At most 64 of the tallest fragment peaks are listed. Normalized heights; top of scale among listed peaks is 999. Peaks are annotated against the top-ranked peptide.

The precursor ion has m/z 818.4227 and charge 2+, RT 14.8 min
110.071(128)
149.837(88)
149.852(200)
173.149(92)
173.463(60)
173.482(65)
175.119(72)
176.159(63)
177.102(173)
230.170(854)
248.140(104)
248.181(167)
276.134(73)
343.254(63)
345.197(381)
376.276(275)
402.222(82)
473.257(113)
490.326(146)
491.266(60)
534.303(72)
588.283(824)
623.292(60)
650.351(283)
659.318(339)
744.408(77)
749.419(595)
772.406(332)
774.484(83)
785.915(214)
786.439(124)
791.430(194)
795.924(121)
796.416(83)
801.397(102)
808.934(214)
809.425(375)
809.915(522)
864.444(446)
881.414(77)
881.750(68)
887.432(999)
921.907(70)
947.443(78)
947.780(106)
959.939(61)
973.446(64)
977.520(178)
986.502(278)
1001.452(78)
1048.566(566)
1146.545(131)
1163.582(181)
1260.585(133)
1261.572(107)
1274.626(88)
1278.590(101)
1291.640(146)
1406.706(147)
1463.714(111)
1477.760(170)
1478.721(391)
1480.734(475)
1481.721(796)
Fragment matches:
- y1 +K(tmt), 376.276
- y2 +N, 490.326
- y3 +C(cam), 650.351
- y4 +V, 749.419
- y5 +D, 864.444
- y6 +I, 977.520
- y7 +A, 1048.566
- y8 +D, 1163.582
- y9 +Q, 1291.640
- b1 +(tmt)-D, 345.197
- b2 +Q, 473.257
- b3 +D, 588.283
- b4 +A, 659.318
- b5 +I, 772.406
- b6 +D, 887.432
- b7 +V, 986.502
- b8 +C(cam), 1146.545
- b9 +N, 1260.585
- y9-NH3, 1274.626
- a5, 744.408
- p-H2O(2+), 809.425
- p-NH3(2+), 809.915
- cleaved tag, 230.170
Putative IDs: {"(tmt)-DQDAIDVC(cam)NK(tmt)": "99%"}
Elemental formula: C62[13C]8H116N16[15N]2O24S | Mass error: -1.9 ppm | Bonds covered: 9 of 9 | Precursor neutral mass: 1634.831 Da | Residues the ladder does not order: none

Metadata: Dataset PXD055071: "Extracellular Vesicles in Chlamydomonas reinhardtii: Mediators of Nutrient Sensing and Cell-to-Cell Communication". The analysed material came from Chlamydomonas reinhardtii. Experimental condition: material: extracellular vesicles from culture medium. Peptides were generated by digestion with trypsin. The fragmentation method was HCD, and the measurements were made on Orbitrap Fusion.